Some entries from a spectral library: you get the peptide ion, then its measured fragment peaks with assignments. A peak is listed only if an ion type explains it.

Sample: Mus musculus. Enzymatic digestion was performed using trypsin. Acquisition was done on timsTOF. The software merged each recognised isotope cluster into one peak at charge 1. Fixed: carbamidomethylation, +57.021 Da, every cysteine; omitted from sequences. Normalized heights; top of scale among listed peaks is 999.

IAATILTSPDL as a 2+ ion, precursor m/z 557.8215
86.097;999 immonium L/I, 132.102;158 y1+, 157.097;38 int(SP-CO), 157.134;95 a2+, 185.092;78 int(SP), 185.128;126 b2+, 187.144;28 int(TI-CO), 197.129;25 int(TI-H2O), 199.180;118 int(IL-CO), 213.087;265 int(PD),
215.139;66 int(TI), 226.118;44 int(AAT-H2O), 227.175;127 int(IL), 229.118;24 y2-H2O+, 244.130;22 int(AAT), 247.129;62 y2+, 256.166;27 b3+, 268.166;42 int(ATI-H2O), 286.177;19 int(ATI), 300.119;61 int(SPD),
326.171;21 y3-H2O+, 328.221;28 int(TIL), 339.203;137 b4-H2O+, 344.182;436 y3+, 357.213;70 b4+, 431.214;99 y4+, 442.304;18 a5+, 452.287;77 b5-H2O+, 470.298;61 b5+
Estimated confidence: almost certain, 99%